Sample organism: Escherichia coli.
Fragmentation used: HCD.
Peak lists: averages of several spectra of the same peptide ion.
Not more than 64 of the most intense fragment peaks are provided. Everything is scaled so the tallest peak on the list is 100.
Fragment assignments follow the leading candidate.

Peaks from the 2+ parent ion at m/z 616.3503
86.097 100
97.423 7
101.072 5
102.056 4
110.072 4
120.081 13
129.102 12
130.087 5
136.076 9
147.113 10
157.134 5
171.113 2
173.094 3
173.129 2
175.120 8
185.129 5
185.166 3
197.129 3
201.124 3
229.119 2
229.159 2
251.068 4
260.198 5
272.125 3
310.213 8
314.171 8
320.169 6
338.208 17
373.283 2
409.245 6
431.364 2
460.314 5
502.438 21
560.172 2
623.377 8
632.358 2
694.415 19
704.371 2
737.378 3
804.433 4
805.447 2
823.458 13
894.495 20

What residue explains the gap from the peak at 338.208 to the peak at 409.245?
The distance between the peaks is 71.037, which fits the residue mass of alanine (A), 71.037.

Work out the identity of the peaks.
86.097  Imm-L/I
102.056  Imm-E
129.102  y1-H2O
130.087  y1-NH3
136.076  Imm-Y
147.113  y1
157.134  int IA-CO
173.129  int SL-CO
185.129  int IA
197.129  a2
201.124  int SL
260.198  y2
272.125  int AEA
310.213  a3
314.171  int IAE
338.208  b3
373.283  y3
409.245  b4
460.314  y4
623.377  y5
694.415  y6
805.447  y7-H2O
823.458  y7
894.495  y8

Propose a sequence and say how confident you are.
{"Q(pyro)LIAEAYSLLK": "almost certain, 99%"}

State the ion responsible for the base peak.
The peak at m/z 86.097 comes from Imm-L/I, that is, the immonium ion of leucine or isoleucine.

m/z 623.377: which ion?
At m/z 623.377: y5, corresponding to the last 5 residues (YSLLK), charge 1+.